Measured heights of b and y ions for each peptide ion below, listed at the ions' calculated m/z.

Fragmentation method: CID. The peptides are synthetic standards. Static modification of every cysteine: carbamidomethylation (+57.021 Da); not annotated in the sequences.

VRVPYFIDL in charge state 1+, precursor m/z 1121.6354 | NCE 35
-----
507.281 -> I=1 [y4]
762.430 -> I=3 [b6]
767.397 -> I=4 [y6]
866.466 -> I=2 [y7]
875.514 -> I=5 [b7]
990.541 -> I=100 [b8]
-----

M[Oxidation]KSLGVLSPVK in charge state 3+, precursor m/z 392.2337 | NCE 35
-----
147.113 -> I=4 [y1]
172.121 -> I=2 [y3(2+)]
215.637 -> I=13 [y4(2+)]
246.181 -> I=2 [y2]
267.141 -> I=3 [b5(2+)]
272.179 -> I=49 [y5(2+)]
276.138 -> I=2 [b2]
316.675 -> I=40 [b6(2+)]
321.713 -> I=14 [y6(2+)]
343.234 -> I=37 [y3]
350.224 -> I=12 [y7(2+)]
363.170 -> I=2 [b3]
373.217 -> I=62 [b7(2+)]
416.733 -> I=24 [b8(2+)]
430.266 -> I=95 [y4]
450.282 -> I=5 [y9(2+)]
465.260 -> I=3 [b9(2+)]
476.254 -> I=10 [b4]
514.794 -> I=9 [b10(2+)]
533.275 -> I=38 [b5]
543.350 -> I=100 [y5]
632.344 -> I=60 [b6]
642.419 -> I=3 [y6]
699.440 -> I=3 [y7]
745.428 -> I=4 [b7]
-----

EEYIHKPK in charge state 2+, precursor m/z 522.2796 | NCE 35
-----
244.166 -> I=31 [y2]
259.092 -> I=45 [b2]
311.705 -> I=7 [y5(2+)]
336.653 -> I=24 [b5(2+)]
372.261 -> I=48 [y3]
393.237 -> I=100 [y6(2+)]
449.227 -> I=38 [b7(2+)]
457.758 -> I=48 [y7(2+)]
509.319 -> I=90 [y4]
535.240 -> I=45 [b4]
622.404 -> I=28 [y5]
672.299 -> I=66 [b5]
785.467 -> I=55 [y6]
800.394 -> I=31 [b6]
897.446 -> I=10 [b7]
-----

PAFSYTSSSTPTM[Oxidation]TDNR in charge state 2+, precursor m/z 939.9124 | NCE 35
-----
289.162 -> I=6 [y2]
316.166 -> I=2 [b3]
403.198 -> I=3 [b4]
404.189 -> I=2 [y3]
505.237 -> I=7 [y4]
566.261 -> I=5 [b5]
652.272 -> I=5 [y5]
667.309 -> I=8 [b6]
753.320 -> I=2 [y6]
754.341 -> I=5 [b7]
841.373 -> I=6 [b8]
850.372 -> I=100 [y7]
855.867 -> I=5 [y15(2+)]
928.405 -> I=4 [b9]
951.420 -> I=21 [y8]
1029.452 -> I=14 [b10]
1038.452 -> I=28 [y9]
1125.484 -> I=27 [y10]
1126.505 -> I=5 [b11]
1212.516 -> I=36 [y11]
1227.553 -> I=3 [b12]
1313.564 -> I=33 [y12]
1374.588 -> I=3 [b13]
1475.636 -> I=1 [b14]
1476.627 -> I=9 [y13]
1563.659 -> I=10 [y14]
1590.663 -> I=8 [b15]
1704.706 -> I=3 [b16]
1710.728 -> I=1 [y15]
-----

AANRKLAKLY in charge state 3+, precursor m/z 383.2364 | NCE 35
-----
143.081 -> I=13 [b2]
182.081 -> I=55 [y1]
207.116 -> I=2 [b4(2+)]
257.124 -> I=2 [b3]
271.164 -> I=8 [b5(2+)]
295.165 -> I=13 [y2]
304.194 -> I=18 [y5(2+)]
327.706 -> I=46 [b6(2+)]
363.224 -> I=15 [b7(2+)]
368.242 -> I=76 [y6(2+)]
413.226 -> I=16 [b4]
423.260 -> I=5 [y3]
427.272 -> I=45 [b8(2+)]
446.292 -> I=5 [y7(2+)]
483.814 -> I=100 [b9(2+)]
494.297 -> I=45 [y4]
503.314 -> I=77 [y8(2+)]
538.832 -> I=64 [y9(2+)]
541.320 -> I=17 [b5]
607.381 -> I=15 [y5]
654.405 -> I=3 [b6]
725.442 -> I=2 [b7]
-----

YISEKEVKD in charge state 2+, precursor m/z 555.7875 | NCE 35
-----
245.629 -> I=2 [y4(2+)]
262.140 -> I=6 [y2]
277.155 -> I=18 [b2]
361.208 -> I=14 [y3]
364.187 -> I=2 [b3]
417.714 -> I=21 [y7(2+)]
474.256 -> I=15 [y8(2+)]
489.269 -> I=10 [b8(2+)]
490.251 -> I=5 [y4]
493.229 -> I=2 [b4]
618.346 -> I=8 [y5]
621.324 -> I=3 [b5]
747.388 -> I=6 [y6]
750.367 -> I=24 [b6]
834.420 -> I=100 [y7]
849.435 -> I=26 [b7]
947.504 -> I=2 [y8]
-----